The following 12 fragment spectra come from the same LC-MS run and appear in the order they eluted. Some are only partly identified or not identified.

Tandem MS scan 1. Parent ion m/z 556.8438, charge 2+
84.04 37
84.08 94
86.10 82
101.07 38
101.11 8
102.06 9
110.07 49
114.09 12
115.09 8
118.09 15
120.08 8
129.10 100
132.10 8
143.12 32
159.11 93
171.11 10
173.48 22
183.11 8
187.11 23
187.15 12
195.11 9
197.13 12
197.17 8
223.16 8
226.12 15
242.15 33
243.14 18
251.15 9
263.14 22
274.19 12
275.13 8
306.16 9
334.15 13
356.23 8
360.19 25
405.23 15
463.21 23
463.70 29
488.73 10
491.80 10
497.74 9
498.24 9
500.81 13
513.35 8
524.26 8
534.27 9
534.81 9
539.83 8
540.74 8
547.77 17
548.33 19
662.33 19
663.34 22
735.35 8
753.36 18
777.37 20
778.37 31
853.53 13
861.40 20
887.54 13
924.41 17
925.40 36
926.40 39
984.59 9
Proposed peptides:
1) KLNKQQLQL | 90%
Mods: none
Labelled peaks:
- 84.04: Imm-Q-NH3
- 84.08: Imm-K-NH3
- 86.10: Imm-L/I
- 101.07: Imm-Q
- 101.11: a1
- 114.09: y1-H2O
- 132.10: y1
- 242.15: y2-H2O
- 243.14: y2-NH3
- 356.23: b3
- 548.33: p-NH3++
- 853.53: b7
- 984.59: y8

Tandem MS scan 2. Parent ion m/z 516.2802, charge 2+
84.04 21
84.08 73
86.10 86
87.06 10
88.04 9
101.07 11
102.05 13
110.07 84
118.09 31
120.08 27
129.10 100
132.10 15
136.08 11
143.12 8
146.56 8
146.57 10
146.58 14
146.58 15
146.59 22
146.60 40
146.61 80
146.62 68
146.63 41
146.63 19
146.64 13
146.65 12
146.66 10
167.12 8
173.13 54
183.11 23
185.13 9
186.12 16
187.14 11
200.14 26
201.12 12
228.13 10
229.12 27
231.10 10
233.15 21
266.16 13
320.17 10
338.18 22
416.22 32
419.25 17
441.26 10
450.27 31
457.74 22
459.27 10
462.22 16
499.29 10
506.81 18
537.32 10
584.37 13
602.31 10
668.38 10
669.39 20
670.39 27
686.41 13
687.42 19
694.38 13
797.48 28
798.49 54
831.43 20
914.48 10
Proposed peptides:
1) SLHKAFTEV | 99%
Mods: none
Labelled peaks:
- 84.04: Imm-E-H2O
- 84.08: Imm-K-NH3
- 86.10: Imm-L/I
- 102.05: Imm-E
- 110.07: Imm-H
- 118.09: y1
- 120.08: Imm-F
- 173.13: a2
- 183.11: b2-H2O
- 201.12: b2
- 229.12: y2-H2O
- 320.17: b3-H2O
- 338.18: b3
- 416.22: y7++
- 457.74: b8++
- 537.32: b5
- 694.38: y6
- 831.43: y7
- 914.48: b8

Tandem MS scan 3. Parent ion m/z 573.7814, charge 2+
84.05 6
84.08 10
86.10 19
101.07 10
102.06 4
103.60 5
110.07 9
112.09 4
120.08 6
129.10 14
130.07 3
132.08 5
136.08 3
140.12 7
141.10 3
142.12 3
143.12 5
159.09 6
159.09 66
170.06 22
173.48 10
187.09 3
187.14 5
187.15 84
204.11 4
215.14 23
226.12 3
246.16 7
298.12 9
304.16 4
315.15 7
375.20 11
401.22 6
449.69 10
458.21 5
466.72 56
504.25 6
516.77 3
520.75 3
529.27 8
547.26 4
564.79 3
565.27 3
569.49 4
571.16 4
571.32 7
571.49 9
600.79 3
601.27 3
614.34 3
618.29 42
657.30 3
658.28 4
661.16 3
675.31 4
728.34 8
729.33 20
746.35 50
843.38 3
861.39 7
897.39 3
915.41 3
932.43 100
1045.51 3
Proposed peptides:
1) TLWQNEERA | 99%
Mods: none
Labelled peaks:
- 84.05: Imm-E-H2O
- 86.10: Imm-L/I
- 101.07: Imm-Q
- 102.06: Imm-E
- 112.09: Imm-R-NH3
- 159.09: Imm-W
- 187.15: a2
- 215.14: b2
- 246.16: y2
- 315.15: int. WQ
- 375.20: y3
- 401.22: b3
- 458.21: y7-NH3++
- 466.72: y7++
- 504.25: y4
- 520.75: b8-NH3++
- 529.27: b8++
- 565.27: p-NH3++
- 601.27: y5-NH3
- 618.29: y5
- 728.34: y6-H2O
- 729.33: y6-NH3
- 746.35: y6
- 915.41: y7-NH3
- 932.43: y7
- 1045.51: y8

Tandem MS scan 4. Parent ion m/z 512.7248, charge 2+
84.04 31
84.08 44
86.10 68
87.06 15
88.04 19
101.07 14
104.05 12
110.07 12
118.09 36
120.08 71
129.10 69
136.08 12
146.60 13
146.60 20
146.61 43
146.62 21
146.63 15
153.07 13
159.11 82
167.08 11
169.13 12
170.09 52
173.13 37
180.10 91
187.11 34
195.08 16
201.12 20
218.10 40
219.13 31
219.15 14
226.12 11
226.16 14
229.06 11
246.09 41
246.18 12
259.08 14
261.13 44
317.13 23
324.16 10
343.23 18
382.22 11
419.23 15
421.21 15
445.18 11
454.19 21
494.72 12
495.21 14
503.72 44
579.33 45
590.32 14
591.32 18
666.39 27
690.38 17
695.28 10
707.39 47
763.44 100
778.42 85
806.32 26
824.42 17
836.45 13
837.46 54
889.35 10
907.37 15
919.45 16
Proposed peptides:
1) (pyro)-QM(ox)FTNGQTV | 60%
Labelled peaks:
- 84.04: a1
- 87.06: Imm-N
- 101.07: Imm-Q
- 104.05: Imm-M
- 118.09: y1
- 120.08: Imm-F
- 195.08: b2-CH4SO
- 201.12: y2-H2O
- 219.13: y2
- 259.08: b2
- 503.72: p-H2O++
- 806.32: b7
- 889.35: b8-H2O
- 907.37: b8
Probable second peptide in the scan: NMAQGFRTV (2+), giving b2 246.09, b3 317.13, b4 445.18, y5 579.33, y6 707.39, y7 778.42

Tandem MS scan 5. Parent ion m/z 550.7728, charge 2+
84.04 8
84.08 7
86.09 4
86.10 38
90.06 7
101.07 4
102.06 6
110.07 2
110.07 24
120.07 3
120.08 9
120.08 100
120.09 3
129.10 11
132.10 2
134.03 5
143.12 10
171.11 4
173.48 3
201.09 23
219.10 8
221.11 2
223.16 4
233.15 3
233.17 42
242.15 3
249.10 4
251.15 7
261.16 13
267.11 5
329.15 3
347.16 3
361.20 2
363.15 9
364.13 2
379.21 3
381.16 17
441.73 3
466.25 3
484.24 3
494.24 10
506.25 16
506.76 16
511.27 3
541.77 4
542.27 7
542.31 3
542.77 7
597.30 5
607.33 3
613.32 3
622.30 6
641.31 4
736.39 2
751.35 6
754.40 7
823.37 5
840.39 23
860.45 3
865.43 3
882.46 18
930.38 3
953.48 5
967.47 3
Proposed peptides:
1) FLNEHLQEA | 99%
Mods: none
Labelled peaks:
- 84.04: Imm-E-H2O
- 86.10: Imm-L/I
- 90.06: y1
- 101.07: Imm-Q
- 102.06: Imm-E
- 110.07: Imm-H
- 120.08: Imm-F
- 201.09: y2-H2O
- 219.10: y2
- 223.16: int. HL-CO
- 233.17: a2
- 242.15: int. LQ
- 249.10: int. EH-H2O
- 251.15: int. HL
- 261.16: b2
- 267.11: int. EH
- 329.15: y3-H2O
- 347.16: y3
- 363.15: int. NEH-H2O
- 379.21: int. HLQ
- 381.16: int. NEH
- 441.73: b7++
- 494.24: int. LNEH
- 506.25: b8++
- 506.76: b8++ isotope
- 541.77: p-H2O++
- 542.27: p-NH3++
- 542.77: p-NH3++ isotope
- 597.30: y5
- 613.32: a5
- 641.31: b5
- 736.39: b6-H2O
- 754.40: b6
- 823.37: y7-NH3
- 840.39: y7
- 865.43: b7-NH3
- 882.46: b7
- 953.48: y8

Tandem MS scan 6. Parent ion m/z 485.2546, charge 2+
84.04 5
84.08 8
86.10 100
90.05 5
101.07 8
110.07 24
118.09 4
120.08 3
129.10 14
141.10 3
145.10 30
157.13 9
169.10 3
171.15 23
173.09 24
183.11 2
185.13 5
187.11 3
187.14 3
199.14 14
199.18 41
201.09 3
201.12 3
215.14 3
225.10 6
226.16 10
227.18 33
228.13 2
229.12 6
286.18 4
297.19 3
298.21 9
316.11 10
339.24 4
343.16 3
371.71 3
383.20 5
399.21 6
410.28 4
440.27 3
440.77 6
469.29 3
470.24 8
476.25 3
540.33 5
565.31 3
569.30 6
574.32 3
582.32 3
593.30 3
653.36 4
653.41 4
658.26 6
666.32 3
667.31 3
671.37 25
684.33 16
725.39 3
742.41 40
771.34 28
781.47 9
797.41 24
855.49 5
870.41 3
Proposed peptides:
1) TALDVSHNL | 99%
Mods: none
Labelled peaks:
- 86.10: Imm-L/I
- 110.07: Imm-H
- 145.10: a2
- 173.09: b2
- 228.13: y2-H2O
- 229.12: y2-NH3
- 286.18: b3
- 383.20: y3
- 399.21: y7++
- 470.24: y4
- 476.25: p-H2O++
- 569.30: y5
- 666.32: y6-H2O
- 667.31: y6-NH3
- 684.33: y6
- 797.41: y7
Probable second peptide in the scan: LLAPKLNEA (2+), giving y1 90.05, b2 227.18, b3 298.21, y5 574.32, y6 671.37, y7 742.41

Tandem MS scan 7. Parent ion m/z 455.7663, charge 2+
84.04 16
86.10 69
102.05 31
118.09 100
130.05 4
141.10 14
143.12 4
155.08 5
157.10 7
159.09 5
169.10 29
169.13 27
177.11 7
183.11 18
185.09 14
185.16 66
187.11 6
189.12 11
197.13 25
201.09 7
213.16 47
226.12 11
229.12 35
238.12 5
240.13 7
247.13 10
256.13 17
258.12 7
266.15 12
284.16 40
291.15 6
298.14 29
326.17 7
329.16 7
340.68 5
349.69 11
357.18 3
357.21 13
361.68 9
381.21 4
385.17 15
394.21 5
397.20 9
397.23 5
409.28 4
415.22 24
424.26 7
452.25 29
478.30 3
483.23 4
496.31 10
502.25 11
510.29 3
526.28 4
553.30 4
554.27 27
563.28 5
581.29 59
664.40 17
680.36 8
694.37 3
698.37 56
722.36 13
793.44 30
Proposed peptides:
1) IVPVSPAEV | 99%
Mods: none
Labelled peaks:
- 84.04: Imm-E-H2O
- 86.10: Imm-L/I
- 102.05: Imm-E
- 118.09: y1
- 141.10: int. PA-CO
- 157.10: int. SP-CO
- 169.10: int. PA
- 169.13: int. VP-CO
- 185.09: int. SP
- 185.16: a2
- 187.11: int. VS
- 197.13: int. VP
- 201.09: int. AE
- 213.16: b2
- 229.12: y2-H2O
- 238.12: int. SPA-H2O
- 247.13: y2
- 256.13: int. SPA
- 266.15: int. PVS-H2O
- 284.16: int. PVS
- 298.14: int. PAE
- 381.21: int. PVSP
- 385.17: int. SPAE
- 397.20: y4-H2O
- 409.28: b4
- 415.22: y4
- 452.25: int. PVSPA
- 478.30: b5-H2O
- 496.31: b5
- 502.25: y5
- 581.29: int. PVSPAE
- 664.40: b7
- 680.36: y7-H2O
- 698.37: y7
- 793.44: b8

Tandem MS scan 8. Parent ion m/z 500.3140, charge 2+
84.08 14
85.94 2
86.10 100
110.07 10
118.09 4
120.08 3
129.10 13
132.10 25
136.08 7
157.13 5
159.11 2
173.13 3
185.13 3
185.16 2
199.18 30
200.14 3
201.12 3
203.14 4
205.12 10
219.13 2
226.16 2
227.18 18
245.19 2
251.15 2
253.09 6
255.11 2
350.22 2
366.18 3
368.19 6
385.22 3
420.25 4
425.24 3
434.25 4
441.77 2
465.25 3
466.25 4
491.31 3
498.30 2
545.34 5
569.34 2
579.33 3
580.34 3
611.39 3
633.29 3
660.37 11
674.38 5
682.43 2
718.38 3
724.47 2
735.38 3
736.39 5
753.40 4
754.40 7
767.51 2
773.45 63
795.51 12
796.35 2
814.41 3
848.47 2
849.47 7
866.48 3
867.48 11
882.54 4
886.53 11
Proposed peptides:
1) LLLDRIASV | 99%
Mods: none
Labelled peaks:
- 86.10: Imm-L/I
- 118.09: y1
- 157.13: int. IA-CO
- 185.13: int. IA
- 199.18: a2
- 205.12: y2
- 227.18: b2
- 385.22: int. LDR
- 441.77: b8++
- 491.31: p-H2O++
- 498.30: int. LLDR
- 545.34: y5
- 611.39: b5
- 660.37: y6
- 724.47: b6
- 767.51: a7
- 773.45: y7
- 795.51: b7
- 882.54: b8
- 886.53: y8

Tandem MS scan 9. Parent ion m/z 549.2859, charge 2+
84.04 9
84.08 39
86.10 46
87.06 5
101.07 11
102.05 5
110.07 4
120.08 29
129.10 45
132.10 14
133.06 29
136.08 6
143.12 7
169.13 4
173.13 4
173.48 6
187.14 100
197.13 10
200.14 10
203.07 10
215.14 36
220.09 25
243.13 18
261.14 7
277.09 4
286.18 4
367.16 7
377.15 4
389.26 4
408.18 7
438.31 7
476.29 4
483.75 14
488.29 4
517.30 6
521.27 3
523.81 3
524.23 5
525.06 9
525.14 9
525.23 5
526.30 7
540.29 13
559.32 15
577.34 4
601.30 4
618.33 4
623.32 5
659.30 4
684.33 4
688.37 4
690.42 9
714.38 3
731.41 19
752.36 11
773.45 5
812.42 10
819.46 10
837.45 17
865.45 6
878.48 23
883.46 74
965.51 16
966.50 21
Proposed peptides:
1) KLFDNIFSN | 99%
Mods: none
Labelled peaks:
- 84.08: Imm-K-NH3
- 86.10: Imm-L/I
- 87.06: Imm-N
- 120.08: Imm-F
- 133.06: y1
- 203.07: y2-NH3
- 220.09: y2
- 367.16: y3
- 377.15: int. FDN
- 389.26: b3
- 601.30: b5-NH3
- 618.33: b5
- 714.38: b6-NH3
- 731.41: b6
- 878.48: b7
- 965.51: b8
Probable second peptide in the scan: TLAKYLM(ox)EL (2+), giving y1 132.10, b2 215.14, y2 261.14, b3 286.18, y3 408.18, y4 521.27, b5 577.34, y5 684.33, b6 690.42, y6 812.42, b7 837.45, y7 883.46, b8 966.50

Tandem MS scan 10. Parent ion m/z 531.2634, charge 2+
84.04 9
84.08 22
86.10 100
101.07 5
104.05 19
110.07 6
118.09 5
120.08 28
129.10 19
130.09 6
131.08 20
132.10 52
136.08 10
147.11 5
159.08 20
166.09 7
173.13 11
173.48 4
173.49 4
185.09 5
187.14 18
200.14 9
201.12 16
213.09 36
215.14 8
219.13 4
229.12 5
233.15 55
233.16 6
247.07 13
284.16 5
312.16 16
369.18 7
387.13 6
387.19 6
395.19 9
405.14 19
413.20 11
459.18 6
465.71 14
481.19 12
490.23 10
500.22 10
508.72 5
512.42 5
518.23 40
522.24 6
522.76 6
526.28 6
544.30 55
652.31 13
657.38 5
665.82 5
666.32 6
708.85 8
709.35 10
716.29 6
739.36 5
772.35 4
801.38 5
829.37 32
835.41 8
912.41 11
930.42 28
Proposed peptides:
1) SAMDLPDVTL | 99%
Mods: none
Labelled peaks:
- 86.10: Imm-L/I
- 104.05: Imm-M
- 131.08: a2
- 132.10: y1
- 159.08: b2
- 173.13: int. VT-CO
- 185.09: int. PD-CO
- 201.12: int. VT
- 213.09: int. PD
- 215.14: y2-H2O
- 229.12: int. DL
- 233.15: y2
- 247.07: int. MD
- 312.16: int. PDV
- 387.13: b4-H2O
- 405.14: b4
- 413.20: int. PDVT
- 490.23: a5
- 500.22: b5-H2O
- 518.23: b5
- 526.28: y5-H2O
- 544.30: y5
- 657.38: y6
- 801.38: a8
- 829.37: b8
- 912.41: b9-H2O
- 930.42: b9

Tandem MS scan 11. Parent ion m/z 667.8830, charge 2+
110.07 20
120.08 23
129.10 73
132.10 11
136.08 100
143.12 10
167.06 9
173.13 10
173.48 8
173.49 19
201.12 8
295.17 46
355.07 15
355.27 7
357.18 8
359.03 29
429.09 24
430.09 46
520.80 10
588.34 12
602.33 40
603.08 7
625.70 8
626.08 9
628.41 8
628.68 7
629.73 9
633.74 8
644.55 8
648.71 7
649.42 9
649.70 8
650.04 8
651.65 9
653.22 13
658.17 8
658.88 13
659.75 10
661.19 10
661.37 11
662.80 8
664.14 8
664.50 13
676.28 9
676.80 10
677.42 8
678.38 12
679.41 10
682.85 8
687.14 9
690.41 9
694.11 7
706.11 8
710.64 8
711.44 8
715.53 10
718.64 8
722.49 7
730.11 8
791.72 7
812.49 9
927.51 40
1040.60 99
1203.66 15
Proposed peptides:
1) KLLDQLTDIYL | 99%
Mods: none
Labelled peaks:
- 132.10: y1
- 136.08: Imm-Y
- 295.17: y2
- 355.27: b3
- 357.18: int. LDQ
- 520.80: b9++
- 602.33: b10++
- 658.88: p-H2O++
- 711.44: b6
- 812.49: b7
- 927.51: b8
- 1040.60: b9
- 1203.66: b10

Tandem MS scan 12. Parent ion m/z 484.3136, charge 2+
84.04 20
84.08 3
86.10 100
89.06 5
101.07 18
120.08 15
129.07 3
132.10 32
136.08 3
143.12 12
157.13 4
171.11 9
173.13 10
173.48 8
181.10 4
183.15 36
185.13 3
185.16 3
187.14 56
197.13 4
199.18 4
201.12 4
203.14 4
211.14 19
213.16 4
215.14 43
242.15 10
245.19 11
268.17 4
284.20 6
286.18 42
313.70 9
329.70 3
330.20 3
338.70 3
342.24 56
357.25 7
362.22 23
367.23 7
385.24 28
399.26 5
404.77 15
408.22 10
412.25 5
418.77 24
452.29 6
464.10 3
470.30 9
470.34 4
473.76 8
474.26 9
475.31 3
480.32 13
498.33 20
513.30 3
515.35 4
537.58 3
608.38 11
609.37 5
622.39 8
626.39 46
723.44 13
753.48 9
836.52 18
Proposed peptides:
1) TLAVLQPLL | 99%
Mods: none
Labelled peaks:
- 84.04: Imm-Q-NH3
- 86.10: Imm-L/I
- 101.07: Imm-Q
- 132.10: y1
- 143.12: int. AV-CO
- 157.13: int. LA-CO
- 171.11: int. AV
- 183.15: int. PL-CO
- 185.13: int. LA
- 185.16: int. VL-CO
- 187.14: a2
- 197.13: b2-H2O
- 211.14: int. PL
- 213.16: int. VL
- 215.14: b2
- 242.15: int. LQ
- 245.19: y2
- 268.17: b3-H2O
- 284.20: int. LAV
- 286.18: b3
- 342.24: y3
- 357.25: a4
- 367.23: b4-H2O
- 385.24: b4
- 412.25: int. AVLQ
- 452.29: y4-H2O
- 470.30: y4
- 470.34: a5
- 475.31: p-H2O++
- 480.32: b5-H2O
- 498.33: b5
- 608.38: b6-H2O
- 609.37: b6-NH3
- 626.39: b6
- 723.44: b7
- 753.48: y7
- 836.52: b8

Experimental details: Species: Homo sapiens. Recorded for this sample: run type: fraction series; strain: SK-N-MC expressing HLA-A*02:01; material: cells; health: Ewing sarcoma; treatment: interferon gamma; dose: 100 IU/mL; time: 24 h; extract: HLA class I peptides (bb7.2 immunoprecipitation); fraction: 6. These are peptides measured without any protease digest. Instrument: Orbitrap Fusion; fragmentation: HCD.